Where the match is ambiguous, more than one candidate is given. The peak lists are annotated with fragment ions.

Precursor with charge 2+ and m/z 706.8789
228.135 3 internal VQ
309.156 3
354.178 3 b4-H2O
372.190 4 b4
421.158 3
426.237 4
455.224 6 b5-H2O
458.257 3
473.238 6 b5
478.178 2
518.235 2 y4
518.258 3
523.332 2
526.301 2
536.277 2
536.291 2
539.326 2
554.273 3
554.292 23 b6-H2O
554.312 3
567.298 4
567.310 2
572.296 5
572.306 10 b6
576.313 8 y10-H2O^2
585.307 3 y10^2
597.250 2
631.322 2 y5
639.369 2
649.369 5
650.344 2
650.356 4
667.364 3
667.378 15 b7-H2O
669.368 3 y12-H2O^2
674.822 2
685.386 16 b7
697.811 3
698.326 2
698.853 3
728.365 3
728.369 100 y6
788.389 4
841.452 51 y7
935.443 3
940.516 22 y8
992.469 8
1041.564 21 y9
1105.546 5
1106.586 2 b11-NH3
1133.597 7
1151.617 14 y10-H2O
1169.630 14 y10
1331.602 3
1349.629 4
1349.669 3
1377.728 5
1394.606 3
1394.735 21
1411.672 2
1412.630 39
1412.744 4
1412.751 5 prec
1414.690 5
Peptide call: GSVQTVLPLNNDR
Est. probability: 99%
PTMs: none; Chemical formula: C59H101N19O21; Calculated monoisotopic mass: 1411.7419 Da; Intensity explained: 64%; Bond coverage: 7 of 12; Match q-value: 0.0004; Measured neutral mass: 1411.743 Da

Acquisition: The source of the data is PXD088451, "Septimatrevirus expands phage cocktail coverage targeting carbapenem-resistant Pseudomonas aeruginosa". Proteins were digested with trypsin. Instrument = timsTOF HT.